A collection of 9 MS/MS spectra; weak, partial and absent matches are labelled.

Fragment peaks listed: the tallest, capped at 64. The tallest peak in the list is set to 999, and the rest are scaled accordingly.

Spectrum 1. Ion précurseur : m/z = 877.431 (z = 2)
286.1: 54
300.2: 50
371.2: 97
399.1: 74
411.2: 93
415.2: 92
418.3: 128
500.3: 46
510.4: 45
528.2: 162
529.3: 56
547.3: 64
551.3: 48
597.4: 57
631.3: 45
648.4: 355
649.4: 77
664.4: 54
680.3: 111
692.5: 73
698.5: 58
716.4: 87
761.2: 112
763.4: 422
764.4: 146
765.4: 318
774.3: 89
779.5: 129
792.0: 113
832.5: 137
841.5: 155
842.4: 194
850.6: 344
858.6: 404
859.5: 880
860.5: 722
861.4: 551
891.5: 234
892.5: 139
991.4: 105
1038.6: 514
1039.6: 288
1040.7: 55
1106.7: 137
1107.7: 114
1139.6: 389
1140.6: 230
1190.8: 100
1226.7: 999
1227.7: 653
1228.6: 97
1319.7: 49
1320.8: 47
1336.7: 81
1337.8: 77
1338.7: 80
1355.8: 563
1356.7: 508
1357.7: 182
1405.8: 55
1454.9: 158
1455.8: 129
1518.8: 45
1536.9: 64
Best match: LN[Deamidated]AVESTFQDTESIAK (95%)
Elemental formula: C75H120N18O30; Measured neutral mass: 1752.847 Da
Fragment ions: 300.2: b3; 371.2: a4; 418.3: y4; 500.3: a5; 510.4: b5-H2O; 528.2: b5; 547.3: y5; 597.4: b6-H2O; 631.3: y6-NH3; 648.4: y6; 649.4: y6 iso1; 698.5: b7-H2O; 716.4: b7; 763.4: y7; 764.4: y7 iso1; 891.5: y8; 892.5: y8 iso1; 1038.6: y9; 1039.6: y9 iso1; 1106.7: b10; 1107.7: b10 iso1; 1139.6: y10; 1140.6: y10 iso1; 1226.7: y11; 1227.7: y11 iso1; 1319.7: b12-NH3; 1320.8: b12-NH3 iso1; 1336.7: b12; 1338.7: y12-NH3; 1355.8: y12; 1356.7: y12 iso1; 1405.8: b13-H2O; 1454.9: y13; 1455.8: y13 iso1; 1518.8: b14-H2O; 1536.9: b14

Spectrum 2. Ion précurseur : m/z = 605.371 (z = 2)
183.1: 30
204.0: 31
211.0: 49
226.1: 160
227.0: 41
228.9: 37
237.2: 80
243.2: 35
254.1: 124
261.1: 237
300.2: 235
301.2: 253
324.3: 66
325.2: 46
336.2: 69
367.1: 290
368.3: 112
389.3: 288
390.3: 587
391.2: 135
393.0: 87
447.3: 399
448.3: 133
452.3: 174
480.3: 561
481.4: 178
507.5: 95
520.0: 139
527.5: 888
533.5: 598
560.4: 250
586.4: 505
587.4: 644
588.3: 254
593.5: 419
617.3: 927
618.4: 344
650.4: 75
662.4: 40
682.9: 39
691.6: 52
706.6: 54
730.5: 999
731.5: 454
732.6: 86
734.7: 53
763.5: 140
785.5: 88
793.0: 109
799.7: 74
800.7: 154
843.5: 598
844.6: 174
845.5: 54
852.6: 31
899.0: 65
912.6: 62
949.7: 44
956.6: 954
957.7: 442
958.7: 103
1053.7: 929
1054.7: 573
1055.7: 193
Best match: [Carbamidomethyl]-VPLILGIWGGK (80%)
Measured neutral mass: 1208.727 Da
Fragment ions: 204.0: y2; 226.1: a2; 243.2: y3-H2O; 254.1: b2; 261.1: y3; 367.1: b3; 447.3: y4; 448.3: y4 iso1; 452.3: a4; 480.3: b4; 481.4: b4 iso1; 527.5: y10²⁺; 560.4: y5; 593.5: b5; 617.3: y6; 618.4: y6 iso1; 650.4: b6; 730.5: y7; 731.5: y7 iso1; 763.5: b7; 843.5: y8; 844.6: y8 iso1; 949.7: b8; 956.6: y9; 957.7: y9 iso1; 1053.7: y10; 1054.7: y10 iso1

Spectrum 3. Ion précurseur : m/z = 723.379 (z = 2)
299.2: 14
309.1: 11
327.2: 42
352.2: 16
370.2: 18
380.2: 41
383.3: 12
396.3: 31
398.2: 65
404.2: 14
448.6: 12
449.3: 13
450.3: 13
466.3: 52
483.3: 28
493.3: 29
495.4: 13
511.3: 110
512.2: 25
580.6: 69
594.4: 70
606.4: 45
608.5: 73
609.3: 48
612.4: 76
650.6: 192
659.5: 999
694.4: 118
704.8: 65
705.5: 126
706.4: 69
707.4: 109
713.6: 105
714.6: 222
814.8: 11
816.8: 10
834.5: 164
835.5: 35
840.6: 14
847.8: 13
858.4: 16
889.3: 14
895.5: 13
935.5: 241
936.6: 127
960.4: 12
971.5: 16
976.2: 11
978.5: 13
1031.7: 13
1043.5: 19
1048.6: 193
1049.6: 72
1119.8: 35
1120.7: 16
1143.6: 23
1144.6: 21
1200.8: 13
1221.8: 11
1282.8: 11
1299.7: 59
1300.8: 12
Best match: GAPTALTIDS[Formyl]SSAVK (40%); GAPTALTIDSS[Formyl]SAVK (40%); GAPTALTIDSSS[Formyl]AVK (5%)
The fragments leave the site open.
Measured neutral mass: 1444.743 Da
Fragment ions under the best match: 327.2: b4; 380.2: b5-H2O; 398.2: b5; 483.3: a6; 493.3: b6-H2O; 511.3: b6; 512.2: b6 iso1; 594.4: b7-H2O; 606.4: y6; 612.4: b7; 650.6: y13-H2O²⁺; 659.5: y13²⁺; 707.4: b8-H2O; 714.6: parent-H2O²⁺; 834.5: y8; 835.5: y8 iso1; 935.5: y9; 936.6: y9 iso1; 1048.6: y10; 1049.6: y10 iso1

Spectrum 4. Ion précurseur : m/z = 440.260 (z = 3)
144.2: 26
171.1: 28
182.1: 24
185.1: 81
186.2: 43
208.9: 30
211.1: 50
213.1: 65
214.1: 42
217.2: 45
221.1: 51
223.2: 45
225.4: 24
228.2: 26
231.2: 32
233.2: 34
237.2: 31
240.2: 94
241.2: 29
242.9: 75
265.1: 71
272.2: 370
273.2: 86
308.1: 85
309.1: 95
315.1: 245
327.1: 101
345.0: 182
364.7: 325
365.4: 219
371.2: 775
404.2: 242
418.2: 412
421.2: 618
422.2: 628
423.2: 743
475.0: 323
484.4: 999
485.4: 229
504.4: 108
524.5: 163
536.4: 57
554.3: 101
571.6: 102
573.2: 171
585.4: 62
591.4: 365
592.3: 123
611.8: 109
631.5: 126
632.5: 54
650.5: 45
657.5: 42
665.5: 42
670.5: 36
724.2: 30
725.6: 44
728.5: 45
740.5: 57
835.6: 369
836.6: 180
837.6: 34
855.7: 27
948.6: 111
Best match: [Carbamidomethyl]-LHPVSPFLVPR (70%); LH[Carbamidomethyl]PVSPFLVPR (20%)
The fragments leave the site open.
Measured neutral mass: 1317.758 Da
Fragment ions under the best match: 171.1: b1; 242.9: y4²⁺; 272.2: y2; 308.1: b2; 345.0: b6²⁺; 364.7: y6²⁺; 371.2: y3; 418.2: b7²⁺; 475.0: b8²⁺; 484.4: y4; 485.4: y4 iso1; 504.4: b4; 524.5: b9²⁺; 573.2: b10²⁺; 591.4: b5; 592.3: b5 iso1; 631.5: y5; 632.5: y5 iso1; 728.5: y6; 835.6: b7; 836.6: b7 iso1; 948.6: b8

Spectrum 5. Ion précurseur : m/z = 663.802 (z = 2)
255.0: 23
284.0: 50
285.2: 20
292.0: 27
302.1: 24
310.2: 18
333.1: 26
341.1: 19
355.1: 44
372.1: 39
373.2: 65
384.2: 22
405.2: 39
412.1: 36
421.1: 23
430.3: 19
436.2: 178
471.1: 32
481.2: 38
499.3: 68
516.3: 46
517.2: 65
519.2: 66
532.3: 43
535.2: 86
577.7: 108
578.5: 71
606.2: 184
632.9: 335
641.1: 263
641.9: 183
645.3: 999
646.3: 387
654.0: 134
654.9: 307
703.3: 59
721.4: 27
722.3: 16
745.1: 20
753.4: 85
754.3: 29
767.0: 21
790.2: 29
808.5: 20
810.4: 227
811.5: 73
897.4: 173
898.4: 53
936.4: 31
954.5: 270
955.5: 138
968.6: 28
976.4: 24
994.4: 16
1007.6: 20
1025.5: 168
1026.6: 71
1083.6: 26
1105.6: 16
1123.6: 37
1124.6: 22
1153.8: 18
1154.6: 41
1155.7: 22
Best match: ATEAGSGFSWE[Carbamidomethyl]K (55%); ATEAGSGFSWEK[Carbamidomethyl] (20%)
The fragments leave the site open.
Measured neutral mass: 1325.589 Da
Fragment ions under the best match: 302.1: b3; 333.1: y2; 355.1: b4-H2O; 373.2: b4; 430.3: b5; 499.3: b6-H2O; 517.2: b6; 519.2: y3; 577.7: y10²⁺; 606.2: y4; 654.9: parent-H2O²⁺; 703.3: b8-H2O; 721.4: b8; 722.3: b8 iso1; 753.4: y5; 754.3: y5 iso1; 810.4: y6; 811.5: y6 iso1; 897.4: y7; 898.4: y7 iso1; 936.4: y8-H2O; 954.5: y8; 955.5: y8 iso1; 976.4: b10-H2O; 994.4: b10; 1025.5: y9; 1026.6: y9 iso1; 1154.6: y10; 1155.7: y10 iso1

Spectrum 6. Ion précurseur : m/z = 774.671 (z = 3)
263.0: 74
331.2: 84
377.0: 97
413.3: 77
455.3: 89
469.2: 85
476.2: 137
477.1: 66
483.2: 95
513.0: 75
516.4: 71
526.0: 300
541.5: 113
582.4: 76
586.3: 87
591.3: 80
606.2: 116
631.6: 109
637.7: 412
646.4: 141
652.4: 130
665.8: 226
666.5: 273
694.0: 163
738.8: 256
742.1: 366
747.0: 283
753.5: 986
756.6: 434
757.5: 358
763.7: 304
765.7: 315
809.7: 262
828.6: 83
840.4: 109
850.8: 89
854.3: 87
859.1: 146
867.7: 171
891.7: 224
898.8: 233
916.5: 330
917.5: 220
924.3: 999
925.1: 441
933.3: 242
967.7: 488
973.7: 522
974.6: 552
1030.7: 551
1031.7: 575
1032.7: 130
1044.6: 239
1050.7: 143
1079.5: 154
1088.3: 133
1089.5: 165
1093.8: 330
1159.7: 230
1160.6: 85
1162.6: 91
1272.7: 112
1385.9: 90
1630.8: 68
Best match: no confident match
Measured neutral mass: 2320.991 Da

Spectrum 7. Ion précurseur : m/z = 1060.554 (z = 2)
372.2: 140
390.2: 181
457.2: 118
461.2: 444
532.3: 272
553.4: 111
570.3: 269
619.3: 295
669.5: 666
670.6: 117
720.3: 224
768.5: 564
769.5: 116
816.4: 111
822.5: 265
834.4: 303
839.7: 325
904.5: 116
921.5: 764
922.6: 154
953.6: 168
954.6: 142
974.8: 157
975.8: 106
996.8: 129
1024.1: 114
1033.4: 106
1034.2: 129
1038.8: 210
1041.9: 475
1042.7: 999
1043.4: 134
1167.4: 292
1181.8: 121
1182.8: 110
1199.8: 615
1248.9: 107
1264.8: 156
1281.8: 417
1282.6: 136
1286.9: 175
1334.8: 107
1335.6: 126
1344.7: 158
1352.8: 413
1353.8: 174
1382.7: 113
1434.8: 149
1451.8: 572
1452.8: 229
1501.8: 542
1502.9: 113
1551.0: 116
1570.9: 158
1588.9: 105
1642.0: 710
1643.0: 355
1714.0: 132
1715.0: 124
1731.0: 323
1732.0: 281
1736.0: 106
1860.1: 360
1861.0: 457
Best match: [Carbamidomethyl]-SQIALVVANVFSNTSAAENK (70%)
Measured neutral mass: 2119.093 Da
Fragment ions: 372.2: y3-H2O; 390.2: y3; 457.2: b4; 461.2: y4; 532.3: y5; 553.4: b5-NH3; 570.3: b5; 619.3: y6; 669.5: b6; 670.6: b6 iso1; 720.3: y7; 768.5: b7; 769.5: b7 iso1; 816.4: y8-H2O; 822.5: b8-NH3; 834.4: y8; 839.7: b8; 904.5: y9-NH3; 921.5: y9; 922.6: y9 iso1; 953.6: b9; 1181.8: b11-H2O; 1182.8: b11-H2O iso1; 1199.8: b11; 1281.8: y12; 1282.6: y12 iso1; 1286.9: b12; 1334.8: y13-H2O; 1335.6: y13-NH3; 1352.8: y13; 1353.8: y13 iso1; 1382.7: b13-H2O; 1434.8: y14-NH3; 1451.8: y14; 1452.8: y14 iso1; 1501.8: b14; 1502.9: b14 iso1; 1551.0: y15; 1570.9: b15-H2O; 1588.9: b15; 1642.0: b16-H2O; 1643.0: b16-H2O iso1; 1714.0: b17-NH3; 1715.0: b17-NH3 iso1; 1731.0: b17; 1732.0: b17 iso1; 1860.1: b18; 1861.0: b18 iso1

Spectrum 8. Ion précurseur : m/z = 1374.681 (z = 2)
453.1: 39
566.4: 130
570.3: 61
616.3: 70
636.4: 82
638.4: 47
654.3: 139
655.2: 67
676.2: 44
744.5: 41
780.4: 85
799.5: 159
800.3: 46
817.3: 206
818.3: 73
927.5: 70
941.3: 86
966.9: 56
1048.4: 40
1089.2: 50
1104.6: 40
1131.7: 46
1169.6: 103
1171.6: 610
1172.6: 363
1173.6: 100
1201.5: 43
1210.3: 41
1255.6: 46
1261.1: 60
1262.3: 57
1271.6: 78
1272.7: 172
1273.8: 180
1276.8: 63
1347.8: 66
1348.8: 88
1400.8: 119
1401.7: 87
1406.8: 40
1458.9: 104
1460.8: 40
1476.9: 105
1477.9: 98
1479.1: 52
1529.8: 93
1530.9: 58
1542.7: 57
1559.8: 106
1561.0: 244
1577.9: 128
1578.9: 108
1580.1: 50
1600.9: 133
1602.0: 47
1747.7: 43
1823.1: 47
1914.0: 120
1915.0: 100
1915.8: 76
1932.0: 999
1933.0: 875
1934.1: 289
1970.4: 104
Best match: DLLAQLYPSFAEGATPFFTLNW[Dioxidation]SK (85%)
Elemental formula: C130H186N28O38; Measured neutral mass: 2747.347 Da
Fragment ions: 566.4: y4; 636.4: b6-H2O; 654.3: b6; 655.2: b6 iso1; 780.4: y6; 799.5: b7-H2O; 817.3: b7; 818.3: b7 iso1; 927.5: y7; 1048.4: y18²⁺; 1104.6: y19²⁺; 1131.7: b10-NH3; 1171.6: y9; 1172.6: y9 iso1; 1201.5: b11-H2O; 1255.6: y10-NH3; 1272.7: y10; 1348.8: b12; 1400.8: y12; 1401.7: y12 iso1; 1458.9: b14-H2O; 1476.9: b14; 1477.9: b14 iso1; 1529.8: y13; 1530.9: y13 iso1; 1559.8: b15-H2O; 1577.9: b15; 1578.9: b15 iso1; 1600.9: y14; 1602.0: y14 iso1; 1914.0: y17-H2O; 1915.0: y17-H2O iso1; 1932.0: y17; 1933.0: y17 iso1

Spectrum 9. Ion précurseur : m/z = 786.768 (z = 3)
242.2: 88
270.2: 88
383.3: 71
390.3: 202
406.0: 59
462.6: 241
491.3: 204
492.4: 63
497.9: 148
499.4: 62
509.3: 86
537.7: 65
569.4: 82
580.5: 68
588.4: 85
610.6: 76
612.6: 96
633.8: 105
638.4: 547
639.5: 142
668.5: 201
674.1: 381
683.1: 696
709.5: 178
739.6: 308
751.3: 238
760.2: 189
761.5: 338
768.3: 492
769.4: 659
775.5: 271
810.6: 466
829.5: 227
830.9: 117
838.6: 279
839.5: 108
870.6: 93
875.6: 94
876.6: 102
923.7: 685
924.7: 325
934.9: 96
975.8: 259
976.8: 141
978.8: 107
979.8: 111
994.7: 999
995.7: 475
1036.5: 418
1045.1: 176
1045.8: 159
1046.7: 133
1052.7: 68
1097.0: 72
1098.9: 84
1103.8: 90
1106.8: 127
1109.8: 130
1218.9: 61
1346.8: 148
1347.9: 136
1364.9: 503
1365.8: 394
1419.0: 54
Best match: [Carbamidomethyl]-LVIADVAALAPGTGTLTVFTNEK (70%)
Measured neutral mass: 2357.282 Da
Fragment ions: 242.2: a2; 270.2: b2; 383.3: b3; 390.3: y3; 406.0: b8²⁺; 462.6: b9²⁺; 491.3: y4; 492.4: y4 iso1; 497.9: b10²⁺; 569.4: b5; 638.4: y5; 639.5: y5 iso1; 668.5: b6; 674.1: y13-H2O²⁺; 683.1: y13²⁺; 709.5: y14-H2O²⁺; 739.6: b7; 810.6: b8 or y16²⁺; 838.6: y7; 839.5: y7 iso1; 923.7: b9; 924.7: b9 iso1; 934.9: b19²⁺; 979.8: y20-H2O²⁺; 994.7: b10; 995.7: b10 iso1; 1045.1: y21²⁺; 1052.7: y9; 1106.8: b22²⁺; 1109.8: y10; 1346.8: y13-H2O; 1347.9: y13-H2O iso1; 1364.9: y13; 1365.8: y13 iso1; 1419.0: y14-NH3

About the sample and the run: Species of origin: Populus tremula x Populus alba. Cleaved with trypsin. The mass spectrometer used for acquisition was LTQ Orbitrap Velos. The fragment scans are low resolution (about ±0.5 m/z).